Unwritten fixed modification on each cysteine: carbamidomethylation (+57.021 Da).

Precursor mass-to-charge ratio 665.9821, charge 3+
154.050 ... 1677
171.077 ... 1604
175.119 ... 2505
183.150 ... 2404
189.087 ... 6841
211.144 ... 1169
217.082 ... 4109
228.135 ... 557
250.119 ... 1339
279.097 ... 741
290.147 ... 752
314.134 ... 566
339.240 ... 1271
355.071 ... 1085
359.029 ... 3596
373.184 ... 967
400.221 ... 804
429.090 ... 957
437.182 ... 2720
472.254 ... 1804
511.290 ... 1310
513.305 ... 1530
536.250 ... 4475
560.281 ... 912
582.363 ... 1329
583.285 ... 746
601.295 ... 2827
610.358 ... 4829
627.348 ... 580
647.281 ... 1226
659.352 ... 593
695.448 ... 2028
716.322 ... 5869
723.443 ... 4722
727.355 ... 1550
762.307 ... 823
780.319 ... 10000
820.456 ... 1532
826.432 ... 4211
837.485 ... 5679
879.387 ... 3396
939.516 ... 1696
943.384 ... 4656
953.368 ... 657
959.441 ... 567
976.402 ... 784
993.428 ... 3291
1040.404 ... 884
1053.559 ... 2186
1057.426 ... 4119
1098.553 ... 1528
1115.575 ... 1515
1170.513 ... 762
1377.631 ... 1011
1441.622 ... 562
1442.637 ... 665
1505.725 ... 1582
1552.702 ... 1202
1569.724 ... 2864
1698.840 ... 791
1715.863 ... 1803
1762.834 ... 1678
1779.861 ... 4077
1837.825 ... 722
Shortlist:
- SEPIKGDVLNYDEVM(+15.99)DR | almost certain
Observed mass: 1994.924 Da
Order taken from the database: S1-E2, G6-V8, D12-E13
Peak assignments:
175.12  y1+
290.15  y2+
437.18  y3+
536.25  y4+
780.32  y6+
943.38  y7+
1057.43  y8+
1170.51  y9+
1441.62  y12+
1569.72  y13+
1779.86  y15+
217.08  b2+
314.13  b3+
826.43  b8+
939.52  b9+
1053.56  b10+
373.18  y3-CH4SO+
472.25  y4-CH4SO+
601.30  y5-CH4SO+
647.28  y5-H2O+
716.32  y6-CH4SO+
762.31  y6-H2O+
879.39  y7-CH4SO+
993.43  y8-CH4SO+
1040.40  y8-NH3+
1377.63  y12-CH4SO+
1505.73  y13-CH4SO+
1552.70  y13-NH3+
1715.86  y15-CH4SO+
1762.83  y15-NH3+
189.09  a2+
183.15  internal-PI-CO
211.14  internal-PI
228.14  internal-LN
279.10  internal-YD
339.24  internal-PIK
400.22  internal-KGDV
511.29  internal-PIKGD
610.36  internal-PIKGDV
1442.64  y12+ M+1

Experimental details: Species: Enterobacter cloacae. Sample conditions: strain: ATCC 23355; material: cell lysate; extract: streptavidin enrichment of click-labelled proteins. Protease for the digest: trypsin. What were the spectra measured on? Q Exactive Plus. Charge deconvolution was applied to those fragments whose charge was readable.